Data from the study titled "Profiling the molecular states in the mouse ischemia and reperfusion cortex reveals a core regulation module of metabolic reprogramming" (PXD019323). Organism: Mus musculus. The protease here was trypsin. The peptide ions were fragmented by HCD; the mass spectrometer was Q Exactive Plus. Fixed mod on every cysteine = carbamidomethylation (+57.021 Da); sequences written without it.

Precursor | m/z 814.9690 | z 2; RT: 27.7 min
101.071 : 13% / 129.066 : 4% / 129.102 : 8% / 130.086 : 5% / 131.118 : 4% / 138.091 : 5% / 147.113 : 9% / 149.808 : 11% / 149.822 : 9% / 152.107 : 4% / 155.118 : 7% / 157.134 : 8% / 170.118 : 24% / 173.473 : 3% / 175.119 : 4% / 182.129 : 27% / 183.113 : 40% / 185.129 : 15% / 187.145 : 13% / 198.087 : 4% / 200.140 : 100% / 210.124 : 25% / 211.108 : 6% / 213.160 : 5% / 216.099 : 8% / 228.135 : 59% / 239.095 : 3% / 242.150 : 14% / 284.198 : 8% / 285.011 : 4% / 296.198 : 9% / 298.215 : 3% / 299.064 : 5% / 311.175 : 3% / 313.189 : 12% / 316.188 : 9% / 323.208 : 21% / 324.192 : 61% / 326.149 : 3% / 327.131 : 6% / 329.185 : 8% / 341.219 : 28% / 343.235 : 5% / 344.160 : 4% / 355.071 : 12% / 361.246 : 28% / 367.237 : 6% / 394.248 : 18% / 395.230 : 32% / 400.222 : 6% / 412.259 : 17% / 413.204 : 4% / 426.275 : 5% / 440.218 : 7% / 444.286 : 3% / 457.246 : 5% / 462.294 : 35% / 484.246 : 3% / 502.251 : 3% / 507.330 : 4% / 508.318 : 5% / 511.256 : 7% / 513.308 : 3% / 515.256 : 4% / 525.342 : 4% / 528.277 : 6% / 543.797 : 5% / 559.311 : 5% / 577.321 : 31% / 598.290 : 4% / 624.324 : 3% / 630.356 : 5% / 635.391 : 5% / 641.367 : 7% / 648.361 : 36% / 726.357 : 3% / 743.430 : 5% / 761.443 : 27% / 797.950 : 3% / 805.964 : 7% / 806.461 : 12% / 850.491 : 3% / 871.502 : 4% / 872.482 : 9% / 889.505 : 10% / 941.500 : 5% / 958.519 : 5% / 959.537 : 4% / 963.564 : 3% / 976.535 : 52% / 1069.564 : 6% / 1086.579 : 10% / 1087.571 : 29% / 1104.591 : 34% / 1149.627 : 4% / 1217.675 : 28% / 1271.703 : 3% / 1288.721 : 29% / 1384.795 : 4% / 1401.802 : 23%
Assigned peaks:
  101.071 a1
  129.102 y1-H2O
  130.086 y1-NH3
  147.113 y1
  157.134 internal LA-CO
  185.129 internal LA
  198.087 internal QS-H2O
  200.140 a2
  210.124 b2-H2O
  211.108 b2-NH3
  213.160 internal VL
  216.099 internal QS
  228.135 b2
  242.150 internal LQ
  284.198 internal VLA
  298.215 internal LAL
  311.175 internal LQS-H2O
  313.189 internal ALQ
  316.188 internal TK[hydroxyisobutyryl]
  323.208 b3-H2O
  324.192 b3-NH3
  326.149 internal QSQ-H2O
  329.185 internal LQS
  341.219 b3
  343.235 y2-H2O
  344.160 internal QSQ
  361.246 y2
  394.248 b4-H2O
  395.230 b4-NH3
  400.222 internal ALQS
  412.259 b4
  426.275 internal LALQ
  444.286 y3-H2O
  462.294 y3
  502.251 internal ADTK[hydroxyisobutyryl]
  507.330 b5-H2O
  508.318 b5-NH3
  525.342 b5
  543.797 y9-H2O 2+
  559.311 y4-H2O
  577.321 y4
  635.391 b6-H2O
  648.361 y5
  743.430 y6-H2O
  761.443 y6
  805.964 precursor-H2O 2+
  806.461 precursor-NH3 2+
  872.482 y7-NH3
  889.505 y7
  958.519 y8-H2O
  963.564 b9-H2O
  976.535 y8
  1086.579 y9-H2O
  1087.571 y9-NH3
  1104.591 y9
  1149.627 b11-H2O
  1217.675 y10
  1288.721 y11
  1401.802 y12
Call: QVLALQSQLADTK[hydroxyisobutyryl]K (prob. 0.90)
Elemental formula: C71H125N19O24 | Precursor mass error: +5.5 ppm | Explained intensity: 77% | Protein: Myosin-10 (Myh10, Q61879) | Taxon: Mus musculus